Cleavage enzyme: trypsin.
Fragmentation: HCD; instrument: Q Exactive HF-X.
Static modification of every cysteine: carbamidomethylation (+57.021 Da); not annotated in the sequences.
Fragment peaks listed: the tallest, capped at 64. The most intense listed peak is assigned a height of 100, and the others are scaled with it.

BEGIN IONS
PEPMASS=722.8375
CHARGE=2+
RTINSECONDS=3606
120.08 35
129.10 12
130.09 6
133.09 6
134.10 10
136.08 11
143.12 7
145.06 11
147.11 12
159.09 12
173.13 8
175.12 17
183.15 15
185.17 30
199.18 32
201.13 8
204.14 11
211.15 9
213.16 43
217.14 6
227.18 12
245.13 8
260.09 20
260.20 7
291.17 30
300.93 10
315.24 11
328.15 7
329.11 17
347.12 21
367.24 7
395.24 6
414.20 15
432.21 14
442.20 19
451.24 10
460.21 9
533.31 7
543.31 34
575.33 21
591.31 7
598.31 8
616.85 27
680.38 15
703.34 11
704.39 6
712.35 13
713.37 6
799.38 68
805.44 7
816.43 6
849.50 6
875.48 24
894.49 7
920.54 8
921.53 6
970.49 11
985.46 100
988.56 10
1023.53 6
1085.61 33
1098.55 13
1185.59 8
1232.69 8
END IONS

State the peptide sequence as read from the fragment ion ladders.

With a charge of 2+, the precursor at m/z 722.8375 amounts to 1443.660 Da as a neutral molecule.

y-ion ladder, read starting at the C-terminus, from H2O plus a proton (19.018):
y1 175.12: +156.10 = R
y3 451.24: +276.12 = maybe E + F; order not shown
y4 598.31: +147.07 = F
y5 712.35: +114.04 = N
y6 799.38: +87.03 = S
y7 985.46: +186.08 = W
y8 1098.55: +113.09 = L/I
y9 1185.59: +87.04 = S
Between the last y ion and the whole peptide (MH+): 259.08 = a gap that this step does not resolve

b series, N-terminal end first, starting from the mass of a proton (1.007):
b2 145.06: +144.05 = maybe G + S; order not shown
b3 260.09: +115.03 = D
b4 347.12: +87.03 = S
b5 460.21: +113.09 = L/I

Combined: <144.05>DSLWSNF<276.12>R. These steps give only the mass of each gap. I and L are not distinguished.

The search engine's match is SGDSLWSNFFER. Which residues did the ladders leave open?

SG accounts for the 144.05 gap (calc. 144.053).
FE accounts for the 276.12 gap (calc. 276.111).
Peptide mass: 1443.642 Da (calculated).

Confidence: near certain, 99%
Ions assigned: imm. F at 120.08; b2 at 145.06; imm. W at 159.09; y1 at 175.12; b3 at 260.09; b4-H2O at 329.11; b4 at 347.12; a5 at 432.21; b5-H2O at 442.20; y3 at 451.24; b5 at 460.21; y4 at 598.31; y5 at 712.35; y6 at 799.38; y7 at 985.46; y8 at 1098.55; y9 at 1185.59